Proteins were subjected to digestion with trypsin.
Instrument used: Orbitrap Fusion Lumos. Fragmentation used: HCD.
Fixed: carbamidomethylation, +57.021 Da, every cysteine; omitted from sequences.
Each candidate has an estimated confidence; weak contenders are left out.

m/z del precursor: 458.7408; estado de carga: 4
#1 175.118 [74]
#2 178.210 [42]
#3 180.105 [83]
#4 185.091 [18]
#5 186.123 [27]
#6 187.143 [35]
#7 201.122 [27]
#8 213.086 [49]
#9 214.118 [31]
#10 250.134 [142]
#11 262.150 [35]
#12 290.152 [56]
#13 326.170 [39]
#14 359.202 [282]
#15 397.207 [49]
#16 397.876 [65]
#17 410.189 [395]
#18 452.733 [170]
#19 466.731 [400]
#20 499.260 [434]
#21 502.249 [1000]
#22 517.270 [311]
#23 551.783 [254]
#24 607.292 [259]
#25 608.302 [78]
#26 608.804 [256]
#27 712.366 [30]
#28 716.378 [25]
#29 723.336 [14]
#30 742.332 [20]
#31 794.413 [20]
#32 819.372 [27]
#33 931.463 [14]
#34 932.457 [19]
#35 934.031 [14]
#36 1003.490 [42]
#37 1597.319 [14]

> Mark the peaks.
175.118 y1; 180.105 y3++; 185.091 int(PS); 186.123 int(VN-CO); 213.086 int(PD); 214.118 int(VN); 250.134 y5-H2O++; 262.150 y2; 326.170 int(PDI); 359.202 y3; 397.207 int(PDIA); 410.189 b7++; 466.731 b8++; 499.260 y5-H2O; 502.249 b9++; 517.270 y5; 551.783 b10++; 607.292 b5; 608.804 b11++; 712.366 y7-H2O; 819.372 b7; 932.457 b8; 1003.490 b9

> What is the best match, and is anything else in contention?
ERPSHPDIAVNVGTPSR (0.99)

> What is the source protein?
Decaprenylphosphoryl-5-phosphoribose phosphatase (MSMEG_6402, A0R627), residues 84 to 100.

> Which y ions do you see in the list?
y1, y2, y3 and y5.

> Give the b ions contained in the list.
b5, b7, b8, b9, b10 and b11.

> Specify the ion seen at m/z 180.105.
The signal at m/z 180.105 corresponds to y3++, namely the last 3 residues (PSR), charge 2+.